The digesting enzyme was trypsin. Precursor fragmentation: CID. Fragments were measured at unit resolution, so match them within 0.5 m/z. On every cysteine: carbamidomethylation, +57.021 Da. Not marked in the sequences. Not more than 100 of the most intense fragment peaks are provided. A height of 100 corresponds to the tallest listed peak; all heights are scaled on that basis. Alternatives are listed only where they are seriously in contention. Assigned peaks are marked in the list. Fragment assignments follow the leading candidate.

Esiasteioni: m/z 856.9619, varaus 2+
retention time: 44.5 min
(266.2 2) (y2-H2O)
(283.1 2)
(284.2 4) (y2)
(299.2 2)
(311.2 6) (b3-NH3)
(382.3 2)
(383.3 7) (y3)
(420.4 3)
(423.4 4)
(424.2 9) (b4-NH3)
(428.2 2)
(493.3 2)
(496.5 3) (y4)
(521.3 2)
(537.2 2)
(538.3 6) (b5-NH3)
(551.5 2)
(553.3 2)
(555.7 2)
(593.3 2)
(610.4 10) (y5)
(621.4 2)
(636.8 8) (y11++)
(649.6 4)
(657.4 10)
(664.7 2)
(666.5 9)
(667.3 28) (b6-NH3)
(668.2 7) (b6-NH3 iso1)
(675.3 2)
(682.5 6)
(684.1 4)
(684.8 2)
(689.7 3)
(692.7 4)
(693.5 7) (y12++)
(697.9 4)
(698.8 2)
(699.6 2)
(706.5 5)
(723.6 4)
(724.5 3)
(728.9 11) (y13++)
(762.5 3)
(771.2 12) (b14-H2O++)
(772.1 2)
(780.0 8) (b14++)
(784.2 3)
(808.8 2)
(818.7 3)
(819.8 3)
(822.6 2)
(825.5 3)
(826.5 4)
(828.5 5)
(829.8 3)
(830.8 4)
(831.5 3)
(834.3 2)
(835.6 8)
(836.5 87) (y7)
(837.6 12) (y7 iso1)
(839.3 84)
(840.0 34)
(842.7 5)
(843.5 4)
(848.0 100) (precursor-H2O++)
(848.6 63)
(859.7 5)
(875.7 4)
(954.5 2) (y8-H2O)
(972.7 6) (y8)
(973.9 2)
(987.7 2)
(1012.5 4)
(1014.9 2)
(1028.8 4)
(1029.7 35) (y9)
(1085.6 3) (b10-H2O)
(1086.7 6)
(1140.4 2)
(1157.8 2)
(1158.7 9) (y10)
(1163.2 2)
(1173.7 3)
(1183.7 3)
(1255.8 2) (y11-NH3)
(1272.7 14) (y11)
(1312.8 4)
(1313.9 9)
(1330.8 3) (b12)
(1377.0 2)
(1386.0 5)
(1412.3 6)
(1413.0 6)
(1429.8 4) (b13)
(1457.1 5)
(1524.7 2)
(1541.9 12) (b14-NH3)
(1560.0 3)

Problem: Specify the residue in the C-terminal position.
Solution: Residue: lysine (K).

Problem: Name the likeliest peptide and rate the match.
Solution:
1. QQALNEGK(+8.01)PENIVEK(+8.01) | 0.99